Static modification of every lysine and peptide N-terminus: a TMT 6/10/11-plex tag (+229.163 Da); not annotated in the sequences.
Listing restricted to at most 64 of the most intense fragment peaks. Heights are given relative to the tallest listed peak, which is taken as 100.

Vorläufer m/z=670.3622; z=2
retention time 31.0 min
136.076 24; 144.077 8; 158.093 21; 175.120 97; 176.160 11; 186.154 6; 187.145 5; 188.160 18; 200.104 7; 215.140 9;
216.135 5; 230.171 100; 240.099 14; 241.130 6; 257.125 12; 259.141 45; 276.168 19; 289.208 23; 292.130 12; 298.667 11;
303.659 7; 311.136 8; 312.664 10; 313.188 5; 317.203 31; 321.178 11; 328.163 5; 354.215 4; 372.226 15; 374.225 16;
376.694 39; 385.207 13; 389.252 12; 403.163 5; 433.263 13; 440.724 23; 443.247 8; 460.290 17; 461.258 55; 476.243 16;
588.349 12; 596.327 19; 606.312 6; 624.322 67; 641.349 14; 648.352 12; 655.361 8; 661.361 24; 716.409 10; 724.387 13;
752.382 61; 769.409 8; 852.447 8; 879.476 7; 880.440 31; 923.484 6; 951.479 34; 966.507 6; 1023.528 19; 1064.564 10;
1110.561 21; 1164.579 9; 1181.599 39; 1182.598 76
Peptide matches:
  SGSYQQALTR 0.99
Precursor mass error: +0.3 ppm; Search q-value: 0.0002; Observed mass: 1338.710 Da
Peak assignments: 136.076 imm(Y) | 158.093 y1-17 | 175.120 y1 | 187.145 LT-28 internal | 200.104 QA internal | 215.140 LT internal | 230.171 intact tag | 257.125 QQ internal | 259.141 y2-17 | 276.168 y2 | 289.208 a1 | 292.130 YQ internal | 313.188 QAL internal | 317.203 b1 | 328.163 QQA internal | 372.226 y3-17 | 374.225 b2 | 389.252 y3 | 433.263 a3 | 443.247 b3-18 | 460.290 y4 | 461.258 b3 | 588.349 y5 | 596.327 a4 | 606.312 b4-18 | 624.322 b4 | 661.361 p-18^2 | 716.409 y6 | 724.387 a5 | 752.382 b5 | 852.447 a6 | 879.476 y7 | 880.440 b6 | 923.484 a7 | 951.479 b7 | 966.507 y8 | 1023.528 y9 | 1064.564 b8

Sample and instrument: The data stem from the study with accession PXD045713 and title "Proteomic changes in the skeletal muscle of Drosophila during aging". Sample origin: Drosophila melanogaster. Sample conditions: run type: fraction series; strain: w1118; material: thorax (skeletal muscle), male; mixed conditions: age 1 week and 8 weeks; fraction: 13. Cleaved with trypsin. Data were collected with HCD fragmentation on Orbitrap Fusion.